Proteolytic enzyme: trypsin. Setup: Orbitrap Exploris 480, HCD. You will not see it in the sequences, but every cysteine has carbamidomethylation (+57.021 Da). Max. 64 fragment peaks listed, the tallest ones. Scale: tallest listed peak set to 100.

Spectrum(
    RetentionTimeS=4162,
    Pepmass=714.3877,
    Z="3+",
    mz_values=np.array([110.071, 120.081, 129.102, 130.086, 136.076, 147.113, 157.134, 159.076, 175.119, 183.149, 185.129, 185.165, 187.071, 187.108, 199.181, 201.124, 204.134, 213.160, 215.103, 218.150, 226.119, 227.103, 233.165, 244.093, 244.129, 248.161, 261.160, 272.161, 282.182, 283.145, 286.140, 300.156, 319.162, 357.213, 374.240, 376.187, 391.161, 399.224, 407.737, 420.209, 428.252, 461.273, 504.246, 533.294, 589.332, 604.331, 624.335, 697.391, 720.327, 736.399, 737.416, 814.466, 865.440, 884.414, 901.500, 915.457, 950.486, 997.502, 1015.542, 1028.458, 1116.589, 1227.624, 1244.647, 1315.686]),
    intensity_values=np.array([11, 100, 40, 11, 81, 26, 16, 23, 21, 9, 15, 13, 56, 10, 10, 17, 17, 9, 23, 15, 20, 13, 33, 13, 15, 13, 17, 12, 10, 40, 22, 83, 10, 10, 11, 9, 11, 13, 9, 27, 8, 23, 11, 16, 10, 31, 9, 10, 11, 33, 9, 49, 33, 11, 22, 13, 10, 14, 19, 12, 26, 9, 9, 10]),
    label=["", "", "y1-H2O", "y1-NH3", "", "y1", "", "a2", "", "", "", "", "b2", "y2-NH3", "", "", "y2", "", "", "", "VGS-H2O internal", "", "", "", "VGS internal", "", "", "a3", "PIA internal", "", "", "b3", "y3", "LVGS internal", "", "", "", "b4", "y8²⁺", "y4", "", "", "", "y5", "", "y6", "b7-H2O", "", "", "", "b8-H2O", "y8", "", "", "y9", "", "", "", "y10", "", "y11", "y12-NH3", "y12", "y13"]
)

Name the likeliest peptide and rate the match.
DALVGSVLAAQTNSPIALTDGK
How sure: 0.99

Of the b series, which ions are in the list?
b2, b3 and b4.

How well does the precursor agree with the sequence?
Using the theoretical m/z of 714.3865, one obtains an error of +1.7 ppm.